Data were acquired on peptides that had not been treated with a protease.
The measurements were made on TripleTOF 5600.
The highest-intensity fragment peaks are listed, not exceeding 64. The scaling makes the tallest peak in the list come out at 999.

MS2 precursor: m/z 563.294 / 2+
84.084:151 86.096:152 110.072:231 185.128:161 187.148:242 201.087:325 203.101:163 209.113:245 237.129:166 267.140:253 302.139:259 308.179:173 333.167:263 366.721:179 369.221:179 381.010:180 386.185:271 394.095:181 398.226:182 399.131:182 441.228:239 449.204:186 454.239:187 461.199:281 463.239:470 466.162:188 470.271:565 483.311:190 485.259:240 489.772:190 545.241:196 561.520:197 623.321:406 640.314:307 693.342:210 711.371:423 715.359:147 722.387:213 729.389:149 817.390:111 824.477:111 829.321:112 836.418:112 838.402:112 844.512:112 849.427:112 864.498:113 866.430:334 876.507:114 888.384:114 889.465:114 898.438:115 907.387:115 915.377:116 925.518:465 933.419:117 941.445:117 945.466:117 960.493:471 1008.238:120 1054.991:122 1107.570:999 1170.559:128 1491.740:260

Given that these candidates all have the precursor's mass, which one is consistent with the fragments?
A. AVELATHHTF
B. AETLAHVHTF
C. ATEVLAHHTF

B

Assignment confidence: near certain
Labelled peaks: 86.096: immonium L/I, 110.072: immonium H, 201.087: b2, 302.139: b3, 386.185: y3-H2O, 454.239: y8-H2O^2+, 463.239: y8^2+, 485.259: y4-H2O, 623.321: b6, 640.314: y5, 693.342: y6-H2O, 711.371: y6, 722.387: b7, 960.493: b9